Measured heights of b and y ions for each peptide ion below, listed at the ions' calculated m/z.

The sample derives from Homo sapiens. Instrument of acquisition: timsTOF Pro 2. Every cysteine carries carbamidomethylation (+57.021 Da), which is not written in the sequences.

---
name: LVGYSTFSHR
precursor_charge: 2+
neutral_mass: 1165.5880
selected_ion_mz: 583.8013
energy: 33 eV
mz_values: [270.181, 312.178, 546.278, 621.324, 647.326, 734.358, 897.421, 954.443, 1053.511]
intensity_values: [49, 39, 29, 15, 81, 51, 15, 100, 67]
annotation: ["b3", "y2", "y4", "b6", "y5", "y6", "y7", "y8", "y9"]

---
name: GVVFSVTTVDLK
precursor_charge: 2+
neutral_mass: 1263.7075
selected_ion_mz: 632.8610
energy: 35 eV
mz_values: [256.166, 260.197, 375.224, 575.340, 676.388, 775.456, 862.488, 1108.625]
intensity_values: [19, 41, 37, 17, 86, 41, 100, 19]
annotation: ["b3", "y2", "y3", "y5", "y6", "y7", "y8", "y10"]

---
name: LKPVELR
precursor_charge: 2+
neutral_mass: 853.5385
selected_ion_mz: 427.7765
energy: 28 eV
mz_values: [242.186, 288.203, 417.246, 516.314, 567.350, 613.367]
intensity_values: [15, 19, 43, 21, 17, 100]
annotation: ["b2", "y2", "y3", "y4", "b5", "y5"]

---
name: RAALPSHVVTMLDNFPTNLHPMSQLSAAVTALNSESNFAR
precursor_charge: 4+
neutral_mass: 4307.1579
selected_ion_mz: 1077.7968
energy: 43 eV
mz_values: [367.209, 393.224, 466.277, 507.267, 516.801, 594.299, 605.297, 924.417, 1037.501, 1108.538, 1209.586, 1328.661, 1329.668, 1550.297]
intensity_values: [32, 28, 46, 48, 100, 30, 61, 29, 32, 28, 34, 11, 70, 56]
annotation: ["b7++", "y3", "b9++", "y4", "b10++", "y5", "y11++", "y8", "y9", "y10", "y11", "y25++", "b24++", "b29++"]

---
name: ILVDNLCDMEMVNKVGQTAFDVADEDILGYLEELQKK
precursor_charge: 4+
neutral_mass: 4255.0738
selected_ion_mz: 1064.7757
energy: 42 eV
mz_values: [326.244, 516.350, 554.306, 555.314, 645.393, 774.436, 828.428, 887.520, 887.930, 943.455, 1066.513, 1098.557, 1107.604, 1197.561, 1241.621, 1291.155, 1412.224, 1433.647]
intensity_values: [53, 28, 13, 53, 49, 11, 60, 33, 37, 24, 53, 68, 11, 32, 100, 50, 14, 26]
annotation: ["b3", "y4", "y9++", "b5", "y5", "y6", "b7", "y7", "b15++", "b8", "b19++", "y19++", "y9", "b21++", "y22++", "y23++", "y25++", "b12"]